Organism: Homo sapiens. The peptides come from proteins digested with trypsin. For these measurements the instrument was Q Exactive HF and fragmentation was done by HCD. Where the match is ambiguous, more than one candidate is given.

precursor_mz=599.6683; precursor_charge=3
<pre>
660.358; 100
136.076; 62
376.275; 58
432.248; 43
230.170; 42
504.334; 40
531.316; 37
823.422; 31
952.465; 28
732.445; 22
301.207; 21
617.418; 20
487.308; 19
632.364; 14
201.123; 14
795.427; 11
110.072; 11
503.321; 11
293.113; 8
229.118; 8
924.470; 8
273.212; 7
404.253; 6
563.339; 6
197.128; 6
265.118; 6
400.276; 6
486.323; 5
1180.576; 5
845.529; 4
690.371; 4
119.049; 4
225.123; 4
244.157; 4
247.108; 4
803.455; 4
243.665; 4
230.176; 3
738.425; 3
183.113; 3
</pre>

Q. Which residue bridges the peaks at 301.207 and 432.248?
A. With a residue mass of 131.040, methionine (M) matches the gap of 131.041.

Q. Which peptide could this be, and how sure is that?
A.
1) [TMT6plex]-AMVEYEIDLQK[TMT6plex] | 0.99

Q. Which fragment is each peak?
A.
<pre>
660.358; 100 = b4
136.076; 62 = imm Y
376.275; 58 = y1
432.248; 43 = b2
230.170; 42 = cleaved tag
504.334; 40 = y2
531.316; 37 = b3
823.422; 31 = b5
952.465; 28 = b6
732.445; 22 = y4
301.207; 21 = b1
617.418; 20 = y3
487.308; 19 = y2-NH3
632.364; 14 = a4
201.123; 14 = internal VE-CO
795.427; 11 = a5
110.072; 11 = none
503.321; 11 = a3
293.113; 8 = internal EY
229.118; 8 = internal VE
924.470; 8 = a6
273.212; 7 = a1
404.253; 6 = a2
563.339; 6 = none
197.128; 6 = none
265.118; 6 = internal EY-CO
400.276; 6 = none
486.323; 5 = y2-H2O
1180.576; 5 = b8
845.529; 4 = y5
690.371; 4 = none
119.049; 4 = none
225.123; 4 = none
244.157; 4 = y2-NH3^2+
247.108; 4 = none
803.455; 4 = none
243.665; 4 = none
230.176; 3 = none
738.425; 3 = none
183.113; 3 = none
</pre>

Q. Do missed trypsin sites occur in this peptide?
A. There are none.